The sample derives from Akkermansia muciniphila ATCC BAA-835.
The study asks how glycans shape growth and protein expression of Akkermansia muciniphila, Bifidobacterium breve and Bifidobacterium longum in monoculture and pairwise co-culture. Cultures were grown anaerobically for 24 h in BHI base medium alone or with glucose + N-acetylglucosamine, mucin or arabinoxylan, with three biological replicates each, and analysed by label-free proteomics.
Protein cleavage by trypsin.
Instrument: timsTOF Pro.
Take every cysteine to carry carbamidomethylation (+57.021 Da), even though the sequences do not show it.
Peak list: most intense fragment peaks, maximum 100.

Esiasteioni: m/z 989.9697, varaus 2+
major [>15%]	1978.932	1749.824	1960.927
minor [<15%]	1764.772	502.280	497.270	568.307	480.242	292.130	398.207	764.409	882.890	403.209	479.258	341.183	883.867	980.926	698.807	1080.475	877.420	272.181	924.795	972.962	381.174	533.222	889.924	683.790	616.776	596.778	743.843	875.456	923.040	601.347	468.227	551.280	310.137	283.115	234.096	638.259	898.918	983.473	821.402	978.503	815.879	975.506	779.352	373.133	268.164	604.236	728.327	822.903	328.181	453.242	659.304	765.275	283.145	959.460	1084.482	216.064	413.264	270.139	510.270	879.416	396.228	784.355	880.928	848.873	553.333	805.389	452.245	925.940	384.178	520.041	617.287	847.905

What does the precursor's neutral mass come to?
Evaluating 2 × (m/z − 1.00728) gives 1977.925 Da.

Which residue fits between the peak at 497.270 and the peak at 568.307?
Taking the difference yields 71.037, in agreement with alanine (A), residue mass 71.037.

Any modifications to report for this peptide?
None.

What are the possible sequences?
QTPAVACTDGVDYVVMPR 99%

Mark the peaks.
268.164 PAV internal, 310.137 b3-NH3+, 381.174 b4-NH3+, 403.209 y3+, 479.258 b5-H2O+, 480.242 b5-NH3+, 497.270 b5+, 502.280 y4+, 551.280 b6-NH3+, 568.307 b6+, 601.347 y5+, 764.409 y6+, 925.940 y17++, 978.503 y8+, 1749.824 y16+, 1978.932 prec+